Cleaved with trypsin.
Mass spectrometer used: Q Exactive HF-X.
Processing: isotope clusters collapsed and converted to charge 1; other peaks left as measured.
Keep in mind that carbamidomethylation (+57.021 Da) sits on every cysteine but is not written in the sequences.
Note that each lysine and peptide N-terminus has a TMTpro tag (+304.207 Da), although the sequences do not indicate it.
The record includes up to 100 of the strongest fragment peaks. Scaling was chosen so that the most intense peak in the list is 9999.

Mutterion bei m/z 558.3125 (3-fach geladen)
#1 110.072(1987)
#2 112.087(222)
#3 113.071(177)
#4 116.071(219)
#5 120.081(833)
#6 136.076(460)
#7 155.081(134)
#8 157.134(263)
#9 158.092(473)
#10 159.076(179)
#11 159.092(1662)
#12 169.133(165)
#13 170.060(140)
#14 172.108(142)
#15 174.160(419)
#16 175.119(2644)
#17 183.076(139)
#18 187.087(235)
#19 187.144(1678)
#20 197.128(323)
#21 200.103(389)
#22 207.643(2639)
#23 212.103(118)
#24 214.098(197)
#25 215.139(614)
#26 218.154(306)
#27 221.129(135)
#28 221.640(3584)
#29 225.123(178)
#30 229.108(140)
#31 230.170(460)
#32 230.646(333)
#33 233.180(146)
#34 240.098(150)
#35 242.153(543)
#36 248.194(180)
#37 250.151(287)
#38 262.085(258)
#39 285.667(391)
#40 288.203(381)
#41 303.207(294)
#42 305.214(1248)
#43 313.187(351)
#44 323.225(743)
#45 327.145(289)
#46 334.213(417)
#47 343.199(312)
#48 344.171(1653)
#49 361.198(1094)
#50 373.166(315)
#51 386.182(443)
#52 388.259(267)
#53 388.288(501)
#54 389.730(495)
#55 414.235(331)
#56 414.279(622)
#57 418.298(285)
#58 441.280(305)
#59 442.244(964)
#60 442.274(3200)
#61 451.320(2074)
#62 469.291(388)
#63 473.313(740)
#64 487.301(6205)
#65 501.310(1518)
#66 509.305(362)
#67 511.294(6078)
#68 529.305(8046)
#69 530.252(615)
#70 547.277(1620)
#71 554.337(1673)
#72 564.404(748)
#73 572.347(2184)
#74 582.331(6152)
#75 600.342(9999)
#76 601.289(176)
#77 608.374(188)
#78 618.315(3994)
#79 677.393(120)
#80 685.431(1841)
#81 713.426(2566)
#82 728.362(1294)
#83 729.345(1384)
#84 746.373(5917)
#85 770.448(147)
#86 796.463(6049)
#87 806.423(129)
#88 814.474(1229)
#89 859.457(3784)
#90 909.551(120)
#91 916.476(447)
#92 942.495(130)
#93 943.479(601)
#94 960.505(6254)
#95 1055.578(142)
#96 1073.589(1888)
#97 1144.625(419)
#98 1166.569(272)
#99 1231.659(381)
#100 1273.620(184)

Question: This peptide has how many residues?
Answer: A total of 11 residues.

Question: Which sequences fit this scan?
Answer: HSAITIQAWWR [99%]

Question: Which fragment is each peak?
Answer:
| m/z | ion |
|---|---|
| 600.34 | b(3) |
| 529.31 | b(2) |
| 960.51 | y(7) |
| 582.33 | b(3)-H2O |
| 511.29 | b(2)-H2O |
| 796.46 | b(5)-H2O |
| 746.37 | y(5) |
| 618.32 | y(4) |
| 859.46 | y(6) |
| 221.64 | b(1)++ |
| 442.27 | b(1) |
| 175.12 | y(1) |
| 713.43 | b(4) |
| 572.35 | a(3) |
| 110.07 | immonium H |
| 1073.59 | y(8) |
| 685.43 | a(4) |
| 187.14 | internal IT-CO |
| 159.09 | immonium W |
| 344.17 | y(2)-NH3 |
| 547.28 | y(3) |
| 501.31 | a(2) |
| 729.35 | y(5)-NH3 |
| 305.21 | cleaved tag |
| 814.47 | b(5) |
| 361.20 | y(2) |
| 414.28 | a(1) |
| 530.25 | y(3)-NH3 |
| 215.14 | internal IT |
| 943.48 | y(7)-NH3 |
| 158.09 | y(1)-NH3 |
| 386.18 | internal QAW |
| 1144.63 | y(9) |
| 200.10 | internal QA |
| 1231.66 | y(10) |
| 313.19 | internal IQA |
| 414.24 | internal TIQA |
| 197.13 | internal IT-H2O |
| 373.17 | internal WW |
| 343.20 | internal TIQ |
| 112.09 | immonium R-NH3 |
| 159.08 | internal SA |
| 601.29 | y(4)-NH3 |
| 172.11 | internal QA-CO |
| 1055.58 | y(8)-H2O |
| 942.50 | y(7)-H2O |
| 909.55 | b(6)-H2O |

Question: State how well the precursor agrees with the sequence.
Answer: With a calculated m/z of 558.3129, the error comes to -0.8 ppm.

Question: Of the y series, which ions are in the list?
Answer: y1, y2, y3, y4, y5, y6, y7, y8, y9 and y10.